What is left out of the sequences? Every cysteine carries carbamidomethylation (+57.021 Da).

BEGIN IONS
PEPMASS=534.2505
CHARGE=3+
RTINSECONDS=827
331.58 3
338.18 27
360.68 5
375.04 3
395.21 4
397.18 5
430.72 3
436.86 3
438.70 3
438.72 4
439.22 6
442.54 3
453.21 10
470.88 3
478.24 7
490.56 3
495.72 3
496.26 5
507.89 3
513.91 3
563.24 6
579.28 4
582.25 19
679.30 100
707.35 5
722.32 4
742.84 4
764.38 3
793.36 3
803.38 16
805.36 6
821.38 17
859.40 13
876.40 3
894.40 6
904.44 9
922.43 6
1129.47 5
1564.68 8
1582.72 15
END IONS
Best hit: VGTHTPNGGTPEDYR
Conf.: high, 99%
Mods: none | Chemical formula: C67H101N21O25 | Calculated mass: 1599.7277 Da | Precursor mass error: +1.2 ppm | Bonds covered: 9 of 14 | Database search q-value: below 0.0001 | Source protein: CRP-family transcription regulator (CCNA_01478, A0A0H3C6P7) | Protein positions: 11-25 | Species: Caulobacter vibrioides | Precursor neutral mass: 1599.730 Da | Residues whose order the peaks leave open: V1-H4, P6-N7, Y14-R15
Fragment assignments: y2 at 338.18; b4 at 395.21; GTHT internal at 397.18; y8-H2O(2+) at 438.70; y3 at 453.21; b5-H2O at 478.24; y9-H2O(2+) at 495.72; b5 at 496.26; y4 at 582.25; y5 at 679.30; b7 at 707.35; b8 at 764.38; b9-H2O at 803.38; b9 at 821.38; y8-H2O at 876.40; y8 at 894.40; b10-H2O at 904.44; b10 at 922.43

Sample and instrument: In terms of species, the sample is from Caulobacter vibrioides NA1000. Experimental condition: strain: NA1000; medium: PYE. Enzymatic digestion was performed using trypsin. Acquisition instrument: timsTOF Pro.